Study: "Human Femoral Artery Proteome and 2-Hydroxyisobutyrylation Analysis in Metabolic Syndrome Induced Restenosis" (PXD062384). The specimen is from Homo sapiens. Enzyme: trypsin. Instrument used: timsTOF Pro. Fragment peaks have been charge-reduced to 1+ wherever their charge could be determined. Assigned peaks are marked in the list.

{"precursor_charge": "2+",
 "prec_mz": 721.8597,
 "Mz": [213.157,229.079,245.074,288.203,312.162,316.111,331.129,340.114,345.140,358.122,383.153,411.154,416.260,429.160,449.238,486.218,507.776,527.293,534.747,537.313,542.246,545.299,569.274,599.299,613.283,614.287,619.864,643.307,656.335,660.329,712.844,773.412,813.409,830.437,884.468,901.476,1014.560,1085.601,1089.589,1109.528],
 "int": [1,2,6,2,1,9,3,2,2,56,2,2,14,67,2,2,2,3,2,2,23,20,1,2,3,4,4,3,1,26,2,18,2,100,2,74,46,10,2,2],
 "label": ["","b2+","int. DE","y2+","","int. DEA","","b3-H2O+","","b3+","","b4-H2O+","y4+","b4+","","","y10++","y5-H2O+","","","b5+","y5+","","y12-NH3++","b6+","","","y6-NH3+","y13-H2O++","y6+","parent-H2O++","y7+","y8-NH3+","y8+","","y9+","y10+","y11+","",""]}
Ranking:
1) (ac)-ADEALAGLDEGALR (99%)
Molecular formula: C60H99N17O24
Theoretical neutral mass: 1441.7049 Da
Precursor error: -0.0 ppm
Matched intensity: 94%
Backbone bonds with an ion: 10 of 13
Protein: Smoothelin (SMTN, P53814)
Protein positions: 2-15
Taxon: Homo sapiens
Precursor neutral mass: 1441.705 Da